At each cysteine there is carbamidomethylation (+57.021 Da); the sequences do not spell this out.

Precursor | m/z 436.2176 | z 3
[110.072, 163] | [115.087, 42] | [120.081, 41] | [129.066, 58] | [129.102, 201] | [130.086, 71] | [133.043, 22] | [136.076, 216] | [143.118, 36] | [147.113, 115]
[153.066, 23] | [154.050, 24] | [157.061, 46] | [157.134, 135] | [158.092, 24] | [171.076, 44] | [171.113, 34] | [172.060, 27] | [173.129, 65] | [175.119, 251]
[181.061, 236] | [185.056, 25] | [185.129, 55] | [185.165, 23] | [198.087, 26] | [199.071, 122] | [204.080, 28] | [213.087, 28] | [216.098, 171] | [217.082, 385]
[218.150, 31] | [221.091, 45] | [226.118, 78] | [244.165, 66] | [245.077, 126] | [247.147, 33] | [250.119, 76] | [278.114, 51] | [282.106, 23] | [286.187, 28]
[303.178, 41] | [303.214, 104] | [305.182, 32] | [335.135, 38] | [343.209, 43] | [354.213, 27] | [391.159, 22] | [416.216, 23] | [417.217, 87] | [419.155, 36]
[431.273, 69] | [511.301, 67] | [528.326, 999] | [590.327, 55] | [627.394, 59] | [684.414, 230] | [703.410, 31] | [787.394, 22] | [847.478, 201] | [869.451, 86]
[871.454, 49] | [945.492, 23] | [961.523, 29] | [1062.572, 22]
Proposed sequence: DETNYGVPQKR
Conf.: very strong
Mods: none
Precursor error: -0.3 ppm
Bonds covered: 9 of 10
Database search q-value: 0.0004
Organism: Spodoptera frugiperda
Ion assignments: y1 175.12; y2 303.21; y3 431.27; y4 528.33; y5 627.39; y6 684.41; y7 847.48; y8 961.52; y9 1062.57; b2 245.08; y1-NH3 158.09; y2-NH3 286.19; y4-NH3 511.30; a2 217.08; internal TN-H2O 198.09; internal TN 216.10; internal YG 221.09; internal PQ 226.12; internal NY-CO 250.12; internal NY 278.11; internal NYG 335.14; internal PQK 354.21; internal YGVP 417.22; immonium Y 136.08

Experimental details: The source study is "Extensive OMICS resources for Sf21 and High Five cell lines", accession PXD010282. Species in the dataset: Spodoptera frugiperda and Trichoplusia ni. The sample: strain: Sf21; material: cells; extract: tryptic peptides, high pH reversed-phase prefractionated; method: MaxQuant Andromeda peak list, HCD FTMS. The digesting enzyme was trypsin. The peak lists were processed by MaxQuant, which moves fragments of known charge to their 1+ m/z.